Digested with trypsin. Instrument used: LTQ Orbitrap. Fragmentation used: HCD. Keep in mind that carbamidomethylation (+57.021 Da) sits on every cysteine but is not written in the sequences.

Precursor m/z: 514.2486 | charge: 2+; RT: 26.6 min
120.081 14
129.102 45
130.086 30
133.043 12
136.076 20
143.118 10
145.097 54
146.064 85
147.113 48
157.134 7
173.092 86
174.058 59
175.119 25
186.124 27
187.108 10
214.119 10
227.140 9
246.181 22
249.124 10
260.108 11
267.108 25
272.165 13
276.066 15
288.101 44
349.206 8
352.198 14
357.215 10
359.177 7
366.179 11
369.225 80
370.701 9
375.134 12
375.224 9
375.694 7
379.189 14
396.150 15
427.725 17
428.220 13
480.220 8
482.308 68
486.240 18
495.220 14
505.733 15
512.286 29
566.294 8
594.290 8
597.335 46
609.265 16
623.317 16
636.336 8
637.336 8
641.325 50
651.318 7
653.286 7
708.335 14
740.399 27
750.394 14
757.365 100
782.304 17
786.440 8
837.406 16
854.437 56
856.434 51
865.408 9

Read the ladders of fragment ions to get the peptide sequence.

The precursor ion at m/z 514.2486 carries charge 2+, so its neutral mass is 1026.483 Da.

y ions, from the C-terminus, starting at water plus a proton (19.018):
y1 147.113: +128.095 = K
y2 246.181: +99.068 = V
y3 375.224: +129.043 = E
y4 512.286: +137.062 = H
y5 641.325: +129.039 = E
y6 740.399: +99.074 = V
y7 854.437: +114.038 = N
Last y ion to whole peptide (MH+): 173.05 = M with the terminal +42.01

Start at 1.007 (a proton) and follow the b series from the N-terminus:
b1 174.058: +173.051 = M with the terminal +42.01
b2 288.101: +114.043 = N

The matched peptide reads [Acetyl]-MNVEHEVK and has a calculated mass of 1026.480 Da.

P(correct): 99%
Matched peaks: 147.11 (y1); 246.18 (y2); 375.22 (y3); 512.29 (y4); 641.33 (y5); 740.40 (y6); 370.70 (y6^2); 854.44 (y7); 427.73 (y7^2); 174.06 (b1); 288.10 (b2); 129.10 (y1-H2O); 130.09 (y1-NH3); 357.22 (y3-H2O); 623.32 (y5-H2O); 837.41 (y7-NH3); 146.06 (a1); 260.11 (a2); 359.18 (a3); 505.73 (p-NH3^2); 366.18 (int. VEH); 396.15 (int. EHE); 480.22 (int. NVEH); 495.22 (int. VEHE)
Probable second peptide in the scan: TAVCDIPPR, charge 2, m/z 514.76; its peaks: 173.09 (b2); 175.12 (y1); 369.23 (y3); 482.31 (y4); 597.34 (y5); 757.37 (y6); 856.43 (y7)